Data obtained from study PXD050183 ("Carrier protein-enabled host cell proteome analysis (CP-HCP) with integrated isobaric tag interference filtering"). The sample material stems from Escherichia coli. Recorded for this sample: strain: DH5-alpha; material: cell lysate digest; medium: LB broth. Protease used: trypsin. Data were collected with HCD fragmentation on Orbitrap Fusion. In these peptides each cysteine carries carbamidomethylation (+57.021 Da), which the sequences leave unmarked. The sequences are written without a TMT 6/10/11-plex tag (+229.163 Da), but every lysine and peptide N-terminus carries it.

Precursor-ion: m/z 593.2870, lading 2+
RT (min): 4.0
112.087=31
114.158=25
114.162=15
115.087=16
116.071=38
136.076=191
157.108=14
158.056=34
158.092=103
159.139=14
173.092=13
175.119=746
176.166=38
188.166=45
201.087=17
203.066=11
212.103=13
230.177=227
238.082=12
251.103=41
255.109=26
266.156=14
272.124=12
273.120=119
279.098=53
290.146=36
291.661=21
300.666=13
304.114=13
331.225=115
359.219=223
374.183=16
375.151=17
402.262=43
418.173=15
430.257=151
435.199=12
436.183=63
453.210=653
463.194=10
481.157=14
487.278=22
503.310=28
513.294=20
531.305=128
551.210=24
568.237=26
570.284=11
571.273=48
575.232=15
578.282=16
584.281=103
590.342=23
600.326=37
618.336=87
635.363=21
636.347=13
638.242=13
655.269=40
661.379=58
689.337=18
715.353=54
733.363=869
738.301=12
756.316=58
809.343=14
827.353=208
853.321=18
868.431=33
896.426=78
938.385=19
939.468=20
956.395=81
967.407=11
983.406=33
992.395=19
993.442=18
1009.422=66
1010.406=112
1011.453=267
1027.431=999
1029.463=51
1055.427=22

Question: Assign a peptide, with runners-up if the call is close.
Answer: EATSDYDR (99%)

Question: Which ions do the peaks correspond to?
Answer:
175.119	y1
290.146	y2
453.210	y3
568.237	y4
655.269	y5
756.316	y6
827.353	y7
359.219	b1
430.257	b2
531.305	b3
618.336	b4
733.363	b5
896.426	b6
1011.453	b7
157.108	y1-18
158.092	y1-17
273.120	y2-17
435.199	y3-18
436.183	y3-17
551.210	y4-17
638.242	y5-17
738.301	y6-18
809.343	y7-18
513.294	b3-18
600.326	b4-18
715.353	b5-18
993.442	b7-18
402.262	a2
503.310	a3
868.431	a6
584.281	p-18(2+)
173.092	AT internal
203.066	SD internal
251.103	DY-28 internal
279.098	DY internal
304.114	TSD internal
375.151	ATSD internal
481.157	SDYD internal
112.087	Imm-R-17
136.076	Imm-Y

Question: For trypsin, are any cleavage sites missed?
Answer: Missed sites: 0.